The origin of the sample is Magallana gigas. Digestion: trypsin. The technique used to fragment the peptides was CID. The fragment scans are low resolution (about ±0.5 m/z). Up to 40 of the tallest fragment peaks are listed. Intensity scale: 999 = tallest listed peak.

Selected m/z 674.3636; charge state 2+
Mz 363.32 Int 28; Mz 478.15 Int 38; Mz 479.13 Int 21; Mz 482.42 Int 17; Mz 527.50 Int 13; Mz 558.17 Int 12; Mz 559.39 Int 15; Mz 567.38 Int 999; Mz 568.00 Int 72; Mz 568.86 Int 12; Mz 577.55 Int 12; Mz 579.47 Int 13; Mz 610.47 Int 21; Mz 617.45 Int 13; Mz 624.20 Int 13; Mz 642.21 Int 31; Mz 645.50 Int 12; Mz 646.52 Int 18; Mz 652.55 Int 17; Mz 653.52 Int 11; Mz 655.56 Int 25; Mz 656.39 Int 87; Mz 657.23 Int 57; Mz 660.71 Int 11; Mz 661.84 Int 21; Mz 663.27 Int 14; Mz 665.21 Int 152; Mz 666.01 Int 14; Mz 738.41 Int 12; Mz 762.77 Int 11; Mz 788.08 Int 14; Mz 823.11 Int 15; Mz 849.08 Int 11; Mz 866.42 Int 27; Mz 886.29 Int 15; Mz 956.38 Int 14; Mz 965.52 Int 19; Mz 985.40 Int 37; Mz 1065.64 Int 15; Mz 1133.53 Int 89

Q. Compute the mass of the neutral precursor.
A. The value is 1346.713 Da, the product of (m/z − 1.00728) and 2.

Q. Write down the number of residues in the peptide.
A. Peptide length = 12 residues.

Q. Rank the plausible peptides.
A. ITPAVQEFVSEK
Estimated confidence: confident, 99%
Other possibilities: none found

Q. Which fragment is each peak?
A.
  363.32 y3
  567.38 y10++
  610.47 b6
  665.21 p-H2O++
  866.42 y7
  985.40 b9
  1133.53 y10

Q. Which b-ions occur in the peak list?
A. b6 and b9.

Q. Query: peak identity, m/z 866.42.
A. m/z 866.42, ion y7, the last 7 residues (QEFVSEK), charge 1+.

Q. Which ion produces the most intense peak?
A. What appears at m/z 567.38 is y10++, namely the last 10 residues (PAVQEFVSEK), charge 2+.